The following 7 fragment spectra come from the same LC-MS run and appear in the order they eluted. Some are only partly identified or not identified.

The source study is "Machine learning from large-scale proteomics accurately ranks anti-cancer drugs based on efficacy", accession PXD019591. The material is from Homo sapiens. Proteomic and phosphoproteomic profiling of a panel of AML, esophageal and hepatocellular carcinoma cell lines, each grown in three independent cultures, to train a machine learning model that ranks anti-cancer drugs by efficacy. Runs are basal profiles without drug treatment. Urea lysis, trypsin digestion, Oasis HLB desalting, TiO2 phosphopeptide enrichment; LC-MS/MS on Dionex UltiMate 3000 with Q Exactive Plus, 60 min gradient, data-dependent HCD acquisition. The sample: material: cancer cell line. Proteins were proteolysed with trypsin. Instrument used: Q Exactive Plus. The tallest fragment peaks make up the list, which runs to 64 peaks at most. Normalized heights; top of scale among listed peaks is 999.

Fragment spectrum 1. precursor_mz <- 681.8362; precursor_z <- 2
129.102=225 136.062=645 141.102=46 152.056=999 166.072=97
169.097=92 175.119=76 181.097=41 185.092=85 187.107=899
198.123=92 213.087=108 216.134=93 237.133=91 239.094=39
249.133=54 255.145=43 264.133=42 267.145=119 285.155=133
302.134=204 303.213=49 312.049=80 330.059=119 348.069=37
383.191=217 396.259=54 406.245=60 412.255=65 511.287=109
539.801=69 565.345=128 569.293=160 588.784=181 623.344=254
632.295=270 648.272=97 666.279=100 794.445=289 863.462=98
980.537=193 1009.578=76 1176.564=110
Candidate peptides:
* KSS(ph)PSVKPAVDPA (fairly confident)
* KS(ph)SPSVKPAVDPA (doubtful)
Same sequence; the site is what is uncertain.
Explained peaks, taking the likeliest candidate:
mz,ion
187.107,y2 +PA
302.134,y3 +D
569.293,y6 +PAV
980.537,y10
216.134,b2 +KS
666.279,b6
1176.564,b11
588.784,b11^2
169.097,y2-18
383.191,y4-18
198.123,b2-18
285.155,b3-98
648.272,b6-18
539.801,b11-98^2
396.259,int. VKPA
412.255,int. PSVK

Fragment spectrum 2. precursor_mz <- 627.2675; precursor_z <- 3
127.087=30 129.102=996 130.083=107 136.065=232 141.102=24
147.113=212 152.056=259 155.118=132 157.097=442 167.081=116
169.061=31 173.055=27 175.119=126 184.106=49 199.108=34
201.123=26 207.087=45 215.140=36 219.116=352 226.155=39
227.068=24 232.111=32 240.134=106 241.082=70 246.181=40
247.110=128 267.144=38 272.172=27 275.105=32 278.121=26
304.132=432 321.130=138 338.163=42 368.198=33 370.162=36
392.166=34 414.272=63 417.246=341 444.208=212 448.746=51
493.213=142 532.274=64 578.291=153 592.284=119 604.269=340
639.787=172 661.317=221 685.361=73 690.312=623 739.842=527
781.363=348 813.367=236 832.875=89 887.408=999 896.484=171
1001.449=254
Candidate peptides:
* GVM(ox)VTAS(ph)HNPEEDNGVK (confident)
Explained peaks:
mz,ion
147.113,y1 +K
246.181,y2 +V
417.246,y4 +NG
532.274,y5 +D
661.317,y6 +E
887.408,y8 +PE
444.208,y8^2
1001.449,y9 +N
157.097,b2 +GV
304.132,b3 +M(ox)
604.269,y11-98^2
639.787,y12-98^2
690.312,y13-98^2
739.842,y14-98^2
813.367,y15-98^2
240.134,b3-64
781.363,b8-98
129.102,a2
201.123,int. VT
219.116,int. VM(ox)-28
247.110,int. VM(ox)

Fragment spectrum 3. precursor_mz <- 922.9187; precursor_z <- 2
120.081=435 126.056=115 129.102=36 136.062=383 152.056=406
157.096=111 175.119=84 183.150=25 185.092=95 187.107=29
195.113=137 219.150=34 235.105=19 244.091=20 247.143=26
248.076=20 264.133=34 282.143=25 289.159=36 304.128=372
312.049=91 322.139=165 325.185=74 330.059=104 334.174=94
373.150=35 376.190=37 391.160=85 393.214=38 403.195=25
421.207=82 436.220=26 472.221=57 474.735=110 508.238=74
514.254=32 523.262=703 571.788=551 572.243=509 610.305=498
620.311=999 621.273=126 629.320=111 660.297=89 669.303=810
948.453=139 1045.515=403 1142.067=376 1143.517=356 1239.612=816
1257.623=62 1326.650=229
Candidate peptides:
* SSFVSPPPPTAS(ph)PHSNR (leaning)
Explained peaks:
mz,ion
175.119,y1 +R
289.159,y2 +N
376.190,y3 +S
610.305,y5 +PH
572.243,y10^2
669.303,y12^2 +PP
322.139,b3 +SSF
421.207,b4 +V
508.238,b5 +S
474.735,y9-98^2
1045.515,y10-98
523.262,y10-98^2
571.788,y11-98^2
1239.612,y12-98
620.311,y12-98^2
660.297,y12-18^2
1326.650,y13-98
304.128,b3-18
403.195,b4-18
393.214,a4
157.096,int. SP-28
185.092,int. SP
187.107,int. VS
195.113,int. PP
219.150,int. FV-28
235.105,int. SF
247.143,int. FV
264.133,int. SPP-18
282.143,int. SPP
334.174,int. SFV
120.081,imm F

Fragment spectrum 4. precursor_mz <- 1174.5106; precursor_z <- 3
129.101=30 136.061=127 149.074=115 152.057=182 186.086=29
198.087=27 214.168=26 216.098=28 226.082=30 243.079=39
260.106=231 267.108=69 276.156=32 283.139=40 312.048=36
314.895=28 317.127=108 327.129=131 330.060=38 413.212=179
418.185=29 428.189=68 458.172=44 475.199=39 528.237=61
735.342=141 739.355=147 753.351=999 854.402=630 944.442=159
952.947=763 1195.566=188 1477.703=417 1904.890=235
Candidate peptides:
* MQGTGMQGASIQGGSQPGGFS(ph)PGQNQVTPQDHEK (fairly confident)
Explained peaks:
mz,ion
276.156,y2 +EK
413.212,y3 +H
528.237,y4 +D
753.351,y6 +PQ
854.402,y7 +T
1195.566,y10 +NQV
1477.703,y13 +PGQ
739.355,y13^2
260.106,b2 +MQ
317.127,b3 +G
475.199,b5 +TG
129.101,y1-18
735.342,y6-18
1904.890,y18-98
952.947,y18-98^2
243.079,b2-17
458.172,b5-17
186.086,int. QG
198.087,int. SQ-18
216.098,int. SQ
267.108,int. HE
283.139,int. QPG
428.189,int. GQNQ

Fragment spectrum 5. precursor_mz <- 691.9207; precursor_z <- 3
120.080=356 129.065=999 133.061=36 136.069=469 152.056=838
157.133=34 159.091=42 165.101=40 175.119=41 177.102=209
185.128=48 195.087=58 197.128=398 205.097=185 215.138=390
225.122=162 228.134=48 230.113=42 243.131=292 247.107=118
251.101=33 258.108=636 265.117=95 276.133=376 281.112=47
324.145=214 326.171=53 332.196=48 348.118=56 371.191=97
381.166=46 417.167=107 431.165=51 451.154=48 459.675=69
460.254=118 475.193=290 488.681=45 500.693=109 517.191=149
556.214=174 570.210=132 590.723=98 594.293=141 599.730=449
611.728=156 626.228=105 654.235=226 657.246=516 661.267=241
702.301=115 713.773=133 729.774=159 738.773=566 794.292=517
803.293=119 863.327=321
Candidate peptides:
* GAELEYDS(ph)EHSDWHGFD (fairly confident)
Explained peaks:
mz,ion
281.112,y2 +FD
475.193,y4 +HG
661.267,y5 +W
863.327,y7 +SD
500.693,y8^2 +H
129.065,b2 +GA
258.108,b3 +E
371.191,b4 +L
556.214,y9-18^2
599.730,y10-98^2
657.246,y11-98^2
738.773,y12-98^2
803.293,y13-98^2
230.113,a3
177.102,int. GF-28
195.087,int. HG
205.097,int. GF
215.138,int. EL-28
225.122,int. EL-18
243.131,int. EL
324.145,int. WH
381.166,int. WHG
120.080,imm F
159.091,imm W

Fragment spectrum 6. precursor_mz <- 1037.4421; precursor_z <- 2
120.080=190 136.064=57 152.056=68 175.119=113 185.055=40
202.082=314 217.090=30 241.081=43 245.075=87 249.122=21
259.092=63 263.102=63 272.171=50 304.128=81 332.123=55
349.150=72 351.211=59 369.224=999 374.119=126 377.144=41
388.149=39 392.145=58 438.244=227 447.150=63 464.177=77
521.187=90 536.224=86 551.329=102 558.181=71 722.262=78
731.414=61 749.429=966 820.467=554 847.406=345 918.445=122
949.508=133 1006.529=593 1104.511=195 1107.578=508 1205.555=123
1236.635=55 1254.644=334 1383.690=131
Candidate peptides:
* SNFDEEFTGEAPTLS(ph)PPR (confident)
Explained peaks:
mz,ion
175.119,y1 +R
272.171,y2 +P
369.224,y3 +P
536.224,y4 +S(ph)
847.406,y7 +PTL
918.445,y8 +A
1104.511,y10 +GE
1205.555,y11 +T
202.082,b2 +SN
349.150,b3 +F
464.177,b4 +D
722.262,b6 +EE
351.211,y3-18
438.244,y4-98
551.329,y5-98
749.429,y7-98
820.467,y8-98
949.508,y9-98
1006.529,y10-98
1107.578,y11-98
1254.644,y12-98
1383.690,y13-98
185.055,b2-17
332.123,b3-17
447.150,b4-17
241.081,int. EE-18
245.075,int. DE
249.122,int. FT
259.092,int. EE
263.102,int. FD
374.119,int. DEE
377.144,int. NFD
392.145,int. FDE
521.187,int. FDEE
120.080,imm F

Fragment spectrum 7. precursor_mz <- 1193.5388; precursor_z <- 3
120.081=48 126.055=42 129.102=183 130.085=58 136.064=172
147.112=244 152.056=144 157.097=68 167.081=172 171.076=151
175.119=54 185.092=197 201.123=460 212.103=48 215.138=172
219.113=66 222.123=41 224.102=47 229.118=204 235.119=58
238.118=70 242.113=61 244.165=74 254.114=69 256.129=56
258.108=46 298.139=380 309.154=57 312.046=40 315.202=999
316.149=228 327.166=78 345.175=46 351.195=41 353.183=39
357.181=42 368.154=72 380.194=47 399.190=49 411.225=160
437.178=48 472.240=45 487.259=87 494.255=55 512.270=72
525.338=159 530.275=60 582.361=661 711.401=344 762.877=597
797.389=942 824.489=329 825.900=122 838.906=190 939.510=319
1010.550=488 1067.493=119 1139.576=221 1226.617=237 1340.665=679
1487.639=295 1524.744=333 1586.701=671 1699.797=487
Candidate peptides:
* DLSLTTQDTEHDMVISTS(ph)PSGGSEADIEGPLPAK (fairly confident)
* DLSLTTQDTEHDMVIS(ph)TSPSGGSEADIEGPLPAK (doubtful)
Same sequence; the site is what is uncertain.
Explained peaks, taking the likeliest candidate:
mz,ion
147.112,y1 +K
315.202,y3 +PA
525.338,y5 +PL
582.361,y6 +G
711.401,y7 +E
824.489,y8 +I
939.510,y9 +D
1010.550,y10 +A
1226.617,y12 +SE
1340.665,y14 +GG
1524.744,y16 +PS
762.877,y16^2
229.118,b2 +DL
316.149,b3 +S
530.275,b5 +LT
1487.639,b13
1586.701,b14 +V
1699.797,b15 +I
129.102,y1-18
130.085,y1-17
797.389,y17-98^2
298.139,b3-18
411.225,b4-18
512.270,b5-18
201.123,a2
157.097,int. PS-28
167.081,int. PS-18
185.092,int. PS
215.138,int. LT
224.102,int. PSG-18
242.113,int. PSG
368.154,int. TEH